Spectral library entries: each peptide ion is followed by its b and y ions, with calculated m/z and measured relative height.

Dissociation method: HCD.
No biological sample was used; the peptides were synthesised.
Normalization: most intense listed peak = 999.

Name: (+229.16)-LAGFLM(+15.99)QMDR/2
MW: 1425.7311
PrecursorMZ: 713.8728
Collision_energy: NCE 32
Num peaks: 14
175.119 999 y1+
290.146 40 y2+
343.254 789 b1+
414.291 330 b2+
471.313 90 b3+
549.245 80 y4+
618.381 200 b4+
731.465 360 b5+
878.501 130 b6+
1006.559 40 b7+
1013.454 130 y8+
1084.491 190 y9+
1137.600 50 b8+
1252.627 250 b9+

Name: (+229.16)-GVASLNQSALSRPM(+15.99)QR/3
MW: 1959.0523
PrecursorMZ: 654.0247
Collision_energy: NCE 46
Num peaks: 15
175.119 460 y1+
287.192 260 b1+
303.178 130 y2+
386.260 380 b2+
457.297 559 b3+
544.329 999 b4+
547.266 20 y4+
657.413 330 b5+
771.456 280 b6+
893.478 140 b15++
899.515 50 b7+
986.547 50 b8+
1057.584 40 b9+
1170.668 20 b10+
1257.700 20 b11+

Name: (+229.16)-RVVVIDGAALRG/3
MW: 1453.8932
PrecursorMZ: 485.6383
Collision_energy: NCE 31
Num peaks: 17
116.574 20 y2++
193.639 50 b1++
243.174 40 b2++
292.708 140 b3++
342.242 200 b4++
398.784 180 b5++
416.262 110 y4+
456.297 999 b6++
484.808 70 b7++
487.299 80 y5+
520.327 250 b8++
544.320 859 y6+
555.845 440 b9++
612.387 80 b10++
659.347 529 y7+
683.477 70 b4+
772.431 200 y8+

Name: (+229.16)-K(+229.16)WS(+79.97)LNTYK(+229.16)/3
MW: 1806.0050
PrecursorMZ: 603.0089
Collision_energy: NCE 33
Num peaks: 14
270.173 20 y2++
294.218 959 b1++
376.276 799 y1+
387.257 999 b2++
470.757 130 b3++
539.339 879 y2+
584.320 799 b5++
587.428 180 b1+
634.844 70 b6++
640.387 789 y3+
754.430 519 y4+
773.507 40 b2+
867.514 519 y5+
1034.512 30 y6+

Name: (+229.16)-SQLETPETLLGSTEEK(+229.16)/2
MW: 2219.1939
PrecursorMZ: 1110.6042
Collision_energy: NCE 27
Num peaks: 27
317.202 190 b1+
376.276 519 y1+
445.261 370 b2+
505.318 270 y2+
558.345 340 b3+
634.361 150 y3+
687.387 799 b4+
716.890 30 y11++
735.409 140 y4+
788.435 949 b5+
822.441 160 y5+
879.462 539 y6+
992.546 340 y7+
1014.531 180 b7+
1105.630 170 y8+
1115.578 190 b8+
1206.678 190 y9+
1228.662 180 b9+
1341.746 270 b10+
1398.768 90 b11+
1432.773 999 y11+
1485.800 60 b12+
1533.821 280 y12+
1662.864 130 y13+
1715.890 60 b14+
1775.948 100 y14+
1844.933 90 b15+

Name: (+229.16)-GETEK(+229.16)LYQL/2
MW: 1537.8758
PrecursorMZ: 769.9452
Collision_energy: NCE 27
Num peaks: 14
260.160 30 y2+
287.192 20 b1+
416.234 140 b2+
502.295 100 b5++
517.282 20 b3+
558.837 310 b6++
640.369 609 b7++
646.325 110 b4+
704.398 999 b8++
893.566 70 y5+
1022.608 30 y6+
1116.667 40 b6+
1123.656 70 y7+
1252.699 30 y8+

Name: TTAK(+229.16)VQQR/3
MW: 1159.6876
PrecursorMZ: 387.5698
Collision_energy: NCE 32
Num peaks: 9
175.119 120 y1+
203.103 110 b2+
303.178 110 y2+
316.202 20 b4++
431.236 240 y3+
444.285 360 y5++
479.803 999 y6++
530.327 490 y7++
631.398 20 b4+

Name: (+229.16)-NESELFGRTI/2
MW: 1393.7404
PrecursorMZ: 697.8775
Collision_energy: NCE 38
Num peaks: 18
132.102 50 y1+
233.150 230 y2+
344.213 250 b1+
389.251 30 y3+
446.272 100 y4+
473.256 290 b2+
560.288 140 b3+
581.806 500 b8++
593.341 160 y5+
632.330 180 b9++
689.330 999 b4+
706.425 260 y6+
802.414 649 b5+
835.467 60 y7+
922.499 270 y8+
949.483 230 b6+
1006.504 150 b7+
1051.542 120 y9+

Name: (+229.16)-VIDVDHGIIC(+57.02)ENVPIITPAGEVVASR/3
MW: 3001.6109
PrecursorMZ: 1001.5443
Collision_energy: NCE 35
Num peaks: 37
175.119 50 y1+
262.151 20 y2+
329.239 50 b1+
333.188 20 y3+
432.257 20 y4+
442.323 30 b2+
443.243 20 y9++
454.756 220 b6++
483.266 839 b7++
531.325 60 y5+
539.808 350 b8++
557.350 160 b3+
596.350 190 b9++
656.418 50 b4+
676.366 80 b10++
717.389 40 y7+
740.887 130 b11++
771.445 330 b5+
788.426 30 y8+
797.908 260 b12++
826.454 10 y16++
847.443 90 b13++
885.479 300 y9+
908.504 120 b6+
965.525 120 b7+
986.527 170 y10+
1078.609 130 b8+
1099.611 150 y11+
1191.693 80 b9+
1212.695 60 y12+
1309.747 999 y13+
1408.816 50 y14+
1522.859 40 y15+
1594.810 40 b12+
1651.901 20 y16+
1693.878 20 b13+
1811.932 30 y17+